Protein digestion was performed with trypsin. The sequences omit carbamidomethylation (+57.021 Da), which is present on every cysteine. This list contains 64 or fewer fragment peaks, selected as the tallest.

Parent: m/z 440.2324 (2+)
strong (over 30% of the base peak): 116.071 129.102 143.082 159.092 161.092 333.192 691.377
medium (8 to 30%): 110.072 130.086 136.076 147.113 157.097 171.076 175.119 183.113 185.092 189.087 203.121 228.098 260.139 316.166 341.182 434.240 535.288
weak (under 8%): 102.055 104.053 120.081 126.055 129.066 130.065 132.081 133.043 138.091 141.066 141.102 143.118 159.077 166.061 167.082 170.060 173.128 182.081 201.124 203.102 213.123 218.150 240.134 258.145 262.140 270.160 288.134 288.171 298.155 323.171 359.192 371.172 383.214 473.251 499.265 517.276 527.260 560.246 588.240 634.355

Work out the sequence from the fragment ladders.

Precursor (2+) at m/z 440.2324: neutral mass 878.450 Da.

y ions read from the C-terminal end; the starting point is water plus a proton (19.018):
y1 147.113: +128.095 = K
y2 333.192: +186.079 = W
y3 434.240: +101.048 = T
y4 535.288: +101.048 = T
y5 634.355: +99.067 = V
y6 691.377: +57.022 = G
From the last y ion up to MH+: 188.08 = possibly G + M, or S + T (order not shown)

From these steps alone: [188.08 Da]GVTTWK.

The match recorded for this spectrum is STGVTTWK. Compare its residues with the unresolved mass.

ST weighs 188.080, for the gap of 188.08.
Total: 878.450 Da calculated, 878.450 Da from the precursor.

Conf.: confident
Annotated peaks:
147.11,y(1)
333.19,y(2)
434.24,y(3)
535.29,y(4)
634.36,y(5)
691.38,y(6)
189.09,b(2)
129.10,y(1)-H2O
130.09,y(1)-NH3
316.17,y(2)-NH3
517.28,y(4)-H2O
171.08,b(2)-H2O
228.10,b(3)-H2O
161.09,a(2)
240.13,int. TGV-H2O
258.15,int. TGV
359.19,int. TGVT
159.09,Imm-W